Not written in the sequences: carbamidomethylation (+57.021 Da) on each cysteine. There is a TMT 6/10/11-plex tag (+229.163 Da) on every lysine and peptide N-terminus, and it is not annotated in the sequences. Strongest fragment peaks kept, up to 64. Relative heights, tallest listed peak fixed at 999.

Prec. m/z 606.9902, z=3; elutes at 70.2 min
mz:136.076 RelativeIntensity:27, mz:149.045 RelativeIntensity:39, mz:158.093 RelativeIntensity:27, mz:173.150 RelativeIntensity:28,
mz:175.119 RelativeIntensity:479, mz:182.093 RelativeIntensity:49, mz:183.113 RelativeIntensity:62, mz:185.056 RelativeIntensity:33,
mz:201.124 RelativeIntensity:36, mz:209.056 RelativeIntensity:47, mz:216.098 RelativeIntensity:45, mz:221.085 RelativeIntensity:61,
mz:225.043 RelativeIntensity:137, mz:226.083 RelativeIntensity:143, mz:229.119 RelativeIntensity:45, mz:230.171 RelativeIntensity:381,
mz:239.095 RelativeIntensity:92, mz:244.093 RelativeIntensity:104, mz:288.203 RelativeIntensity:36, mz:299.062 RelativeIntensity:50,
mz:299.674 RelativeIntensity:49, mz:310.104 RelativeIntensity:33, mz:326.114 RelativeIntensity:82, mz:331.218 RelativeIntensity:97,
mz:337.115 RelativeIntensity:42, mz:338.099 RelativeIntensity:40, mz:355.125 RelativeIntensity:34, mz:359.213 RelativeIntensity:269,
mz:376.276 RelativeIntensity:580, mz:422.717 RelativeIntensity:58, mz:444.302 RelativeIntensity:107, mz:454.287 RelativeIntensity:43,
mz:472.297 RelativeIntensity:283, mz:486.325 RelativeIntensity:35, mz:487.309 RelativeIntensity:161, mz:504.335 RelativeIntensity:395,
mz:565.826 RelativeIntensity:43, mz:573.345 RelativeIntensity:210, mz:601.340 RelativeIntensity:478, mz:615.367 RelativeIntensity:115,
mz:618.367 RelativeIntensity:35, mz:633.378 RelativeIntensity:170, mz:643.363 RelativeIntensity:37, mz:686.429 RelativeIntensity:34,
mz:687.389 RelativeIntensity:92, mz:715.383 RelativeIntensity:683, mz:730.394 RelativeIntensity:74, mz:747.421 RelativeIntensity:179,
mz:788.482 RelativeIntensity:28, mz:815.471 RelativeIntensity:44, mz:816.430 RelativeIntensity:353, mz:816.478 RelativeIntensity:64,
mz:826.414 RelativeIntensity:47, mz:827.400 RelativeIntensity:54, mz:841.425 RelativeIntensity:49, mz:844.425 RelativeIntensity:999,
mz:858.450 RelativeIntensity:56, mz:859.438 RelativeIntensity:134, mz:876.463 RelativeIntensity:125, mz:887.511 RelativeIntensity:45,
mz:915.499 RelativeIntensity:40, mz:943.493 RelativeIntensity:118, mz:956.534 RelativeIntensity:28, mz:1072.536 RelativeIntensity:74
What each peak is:
| m/z | ion |
|---|---|
| 201.12 | int EV-28 |
| 216.10 | int EN-28 |
| 226.08 | int EN-18 |
| 229.12 | int EV |
| 230.17 | cleaved tag |
| 244.09 | int EN |
| 331.22 | a1 |
| 359.21 | b1 |
| 376.28 | y1 |
| 444.30 | a2 |
| 454.29 | b2-18 |
| 472.30 | b2 |
| 486.33 | y2-18 |
| 487.31 | y2-17 |
| 504.34 | y2 |
| 573.35 | a3 |
| 601.34 | b3 |
| 615.37 | y3-18 |
| 633.38 | y3 |
| 687.39 | a4 |
| 715.38 | b4 |
| 730.39 | y4-17 |
| 747.42 | y4 |
| 816.43 | a5 |
| 826.41 | b5-18 |
| 827.40 | b5-17 |
| 844.43 | b5 |
| 858.45 | y5-18 |
| 859.44 | y5-17 |
| 876.46 | y5 |
| 915.50 | a6 |
| 943.49 | b6 |
| 1072.54 | b7 |
Ranking:
#1 ELENEVENEQK | secure
Modified residues: only the fixed ones; Elemental formula: C71[13C]8H129N17[15N]2O29; Precursor error: +4.1 ppm; Matched intensity: 78%; Backbone bonds with an ion: 10 of 10; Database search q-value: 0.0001; Order not shown by the fragments: none

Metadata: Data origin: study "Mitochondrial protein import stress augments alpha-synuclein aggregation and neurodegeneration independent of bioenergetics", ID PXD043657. Sample species: Mus musculus. Experimental condition: material: spinal cord, Triton X-100 insoluble fraction; extract: 0.5% Triton X-100 insoluble fraction. Proteins were cut into peptides with trypsin. Acquired on Orbitrap Fusion Lumos.